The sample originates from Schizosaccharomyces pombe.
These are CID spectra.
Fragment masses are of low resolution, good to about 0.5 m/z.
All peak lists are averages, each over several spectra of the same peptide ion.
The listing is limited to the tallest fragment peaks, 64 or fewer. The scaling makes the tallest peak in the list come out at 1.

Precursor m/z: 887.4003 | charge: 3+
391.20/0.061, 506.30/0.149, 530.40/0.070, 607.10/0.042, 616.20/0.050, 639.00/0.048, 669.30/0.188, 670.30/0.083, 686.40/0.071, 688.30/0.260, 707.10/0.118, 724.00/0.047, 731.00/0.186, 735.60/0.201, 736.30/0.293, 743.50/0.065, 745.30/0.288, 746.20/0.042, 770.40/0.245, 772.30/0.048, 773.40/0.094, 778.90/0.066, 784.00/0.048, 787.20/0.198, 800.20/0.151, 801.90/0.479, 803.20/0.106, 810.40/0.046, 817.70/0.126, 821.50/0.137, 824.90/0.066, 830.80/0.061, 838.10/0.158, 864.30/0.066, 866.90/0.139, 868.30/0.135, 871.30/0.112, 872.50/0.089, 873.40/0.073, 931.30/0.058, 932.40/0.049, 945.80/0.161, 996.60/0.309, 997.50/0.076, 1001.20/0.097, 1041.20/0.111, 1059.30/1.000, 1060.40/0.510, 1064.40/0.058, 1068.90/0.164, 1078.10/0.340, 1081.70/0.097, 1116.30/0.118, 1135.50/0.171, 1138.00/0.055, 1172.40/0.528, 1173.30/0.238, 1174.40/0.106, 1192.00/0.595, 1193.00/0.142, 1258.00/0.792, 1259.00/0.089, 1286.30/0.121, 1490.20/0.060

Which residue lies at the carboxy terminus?
K, lysine.

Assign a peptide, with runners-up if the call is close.
MVHNGIEYGDMQLIC[+57.0215]ETYDIMK [confident]

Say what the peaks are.
1059.30 -> y8, 1258.00 -> b21++, 1192.00 -> b20++, 1172.40 -> y9, 1060.40 -> y8 M+1, 1078.10 -> b18++, 996.60 -> b17++, 736.30 -> b13-NH3++ or b13-H2O++, 745.30 -> b13++, 688.30 -> b12++, 770.40 -> y6, 1173.30 -> y9 M+1, 669.30 -> y5, 1135.50 -> b19++, 1068.90 -> b18-H2O++, 945.80 -> b16++, 506.30 -> y4, 821.50 -> y13-H2O++, 1116.30 -> b10, 1001.20 -> b9, 670.30 -> y5 M+1, 530.40 -> y8++, 931.30 -> y15-H2O++, 1138.00 -> y19-H2O++